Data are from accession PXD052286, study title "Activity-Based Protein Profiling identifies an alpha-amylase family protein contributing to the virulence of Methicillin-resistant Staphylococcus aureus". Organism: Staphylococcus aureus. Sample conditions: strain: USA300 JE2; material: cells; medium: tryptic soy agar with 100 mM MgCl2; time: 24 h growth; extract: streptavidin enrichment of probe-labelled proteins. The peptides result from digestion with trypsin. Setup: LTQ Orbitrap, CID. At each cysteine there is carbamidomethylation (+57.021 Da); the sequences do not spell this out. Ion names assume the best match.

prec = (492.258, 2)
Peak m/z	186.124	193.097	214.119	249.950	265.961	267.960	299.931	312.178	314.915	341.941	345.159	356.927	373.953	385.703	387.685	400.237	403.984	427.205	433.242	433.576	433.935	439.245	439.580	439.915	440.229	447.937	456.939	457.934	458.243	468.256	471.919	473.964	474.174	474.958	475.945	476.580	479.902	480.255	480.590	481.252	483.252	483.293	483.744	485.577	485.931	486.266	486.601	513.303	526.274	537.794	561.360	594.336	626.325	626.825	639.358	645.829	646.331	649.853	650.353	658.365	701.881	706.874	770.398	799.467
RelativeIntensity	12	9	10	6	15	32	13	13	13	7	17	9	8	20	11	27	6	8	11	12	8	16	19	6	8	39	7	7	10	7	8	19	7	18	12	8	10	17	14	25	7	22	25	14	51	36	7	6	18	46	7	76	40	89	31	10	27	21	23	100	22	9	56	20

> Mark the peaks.
y2: 312.178
y3: 427.205
y4: 526.274
y5: 639.358
y6: 770.398
y6^2: 385.703
b2: 214.119
b3: 345.159
b4: 458.243
b4-H2O: 440.229
a2: 186.124
p-H2O^2: 483.252
p-NH3^2: 483.744

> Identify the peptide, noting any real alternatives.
{"NVMLVDHR": "very high, 99%"}

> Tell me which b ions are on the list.
b2, b3 and b4.